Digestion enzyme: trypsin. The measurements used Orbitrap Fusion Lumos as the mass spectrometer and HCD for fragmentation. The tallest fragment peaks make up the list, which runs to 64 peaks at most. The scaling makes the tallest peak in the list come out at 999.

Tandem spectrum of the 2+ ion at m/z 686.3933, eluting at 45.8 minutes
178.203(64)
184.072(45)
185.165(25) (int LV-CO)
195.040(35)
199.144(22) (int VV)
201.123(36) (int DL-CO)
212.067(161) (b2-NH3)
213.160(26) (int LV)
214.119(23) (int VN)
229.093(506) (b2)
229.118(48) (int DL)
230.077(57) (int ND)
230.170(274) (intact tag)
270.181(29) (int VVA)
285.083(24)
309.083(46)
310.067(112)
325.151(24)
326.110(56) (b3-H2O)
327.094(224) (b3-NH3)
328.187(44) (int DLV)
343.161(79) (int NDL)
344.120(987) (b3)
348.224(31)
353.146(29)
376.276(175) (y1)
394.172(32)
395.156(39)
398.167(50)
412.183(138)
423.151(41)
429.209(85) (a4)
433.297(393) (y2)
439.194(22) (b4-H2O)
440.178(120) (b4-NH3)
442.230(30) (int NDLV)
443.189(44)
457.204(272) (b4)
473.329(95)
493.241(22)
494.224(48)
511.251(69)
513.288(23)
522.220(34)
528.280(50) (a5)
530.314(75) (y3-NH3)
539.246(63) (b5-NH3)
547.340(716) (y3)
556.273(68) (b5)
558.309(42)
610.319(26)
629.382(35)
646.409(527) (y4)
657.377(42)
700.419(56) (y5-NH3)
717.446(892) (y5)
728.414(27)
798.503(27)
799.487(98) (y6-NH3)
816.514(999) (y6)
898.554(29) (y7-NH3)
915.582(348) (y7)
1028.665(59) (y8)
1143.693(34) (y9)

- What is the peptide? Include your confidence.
  NNDLVVAVNGK[TMT6plex] (99%)

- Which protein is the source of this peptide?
  Na(+)/H(+) exchange regulatory cofactor NHE-RF3 (Pdzk1, Q9JIL4), residues 284 to 294.

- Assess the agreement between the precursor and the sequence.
  Theoretical m/z = 686.3933, thus error = 0.0 ppm.

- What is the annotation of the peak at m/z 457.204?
  Peak m/z 457.204 -> b4: the first 4 residues (NNDL), charge 1+.